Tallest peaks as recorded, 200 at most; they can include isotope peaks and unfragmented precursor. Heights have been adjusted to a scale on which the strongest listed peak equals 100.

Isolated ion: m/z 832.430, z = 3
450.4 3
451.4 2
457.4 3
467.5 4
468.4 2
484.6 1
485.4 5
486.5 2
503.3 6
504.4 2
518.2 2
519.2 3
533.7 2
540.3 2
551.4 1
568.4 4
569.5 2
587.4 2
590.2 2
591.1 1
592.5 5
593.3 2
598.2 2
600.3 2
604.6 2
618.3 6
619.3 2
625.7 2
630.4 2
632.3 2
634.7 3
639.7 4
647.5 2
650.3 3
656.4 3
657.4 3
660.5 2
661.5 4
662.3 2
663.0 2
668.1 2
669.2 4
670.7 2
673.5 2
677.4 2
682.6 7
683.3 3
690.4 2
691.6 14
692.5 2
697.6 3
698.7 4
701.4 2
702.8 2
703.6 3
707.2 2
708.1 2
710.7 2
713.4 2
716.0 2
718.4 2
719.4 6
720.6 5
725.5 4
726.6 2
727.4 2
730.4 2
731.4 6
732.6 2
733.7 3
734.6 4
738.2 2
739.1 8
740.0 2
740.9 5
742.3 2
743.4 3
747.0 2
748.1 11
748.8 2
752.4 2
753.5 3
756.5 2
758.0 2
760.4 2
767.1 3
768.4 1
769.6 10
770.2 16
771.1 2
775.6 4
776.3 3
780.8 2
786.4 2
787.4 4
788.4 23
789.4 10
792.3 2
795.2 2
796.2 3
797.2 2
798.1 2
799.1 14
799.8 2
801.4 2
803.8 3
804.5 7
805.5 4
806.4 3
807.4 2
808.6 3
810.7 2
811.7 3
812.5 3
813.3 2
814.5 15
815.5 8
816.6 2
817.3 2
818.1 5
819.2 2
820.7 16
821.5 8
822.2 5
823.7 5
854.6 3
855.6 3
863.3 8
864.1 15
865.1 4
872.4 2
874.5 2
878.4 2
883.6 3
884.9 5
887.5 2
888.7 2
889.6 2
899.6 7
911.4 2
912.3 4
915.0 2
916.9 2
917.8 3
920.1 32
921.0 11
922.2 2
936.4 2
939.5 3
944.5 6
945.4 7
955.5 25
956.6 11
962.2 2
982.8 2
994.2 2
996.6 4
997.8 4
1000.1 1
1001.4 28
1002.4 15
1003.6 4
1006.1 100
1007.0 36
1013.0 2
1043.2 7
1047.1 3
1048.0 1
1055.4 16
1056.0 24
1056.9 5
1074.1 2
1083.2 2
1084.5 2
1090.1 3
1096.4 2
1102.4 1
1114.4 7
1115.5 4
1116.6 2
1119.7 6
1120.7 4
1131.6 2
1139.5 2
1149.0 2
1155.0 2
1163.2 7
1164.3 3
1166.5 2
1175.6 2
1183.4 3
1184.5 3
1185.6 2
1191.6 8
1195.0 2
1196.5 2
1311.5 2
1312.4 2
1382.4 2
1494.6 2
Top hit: not identified

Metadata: Biological source: Bemisia tabaci. Conditions of this sample: material: whole adult insects; medium: cotton seedlings. The protease here was trypsin. Instrument used: LTQ Orbitrap Velos. Expect fragment mass errors of up to 0.5 m/z.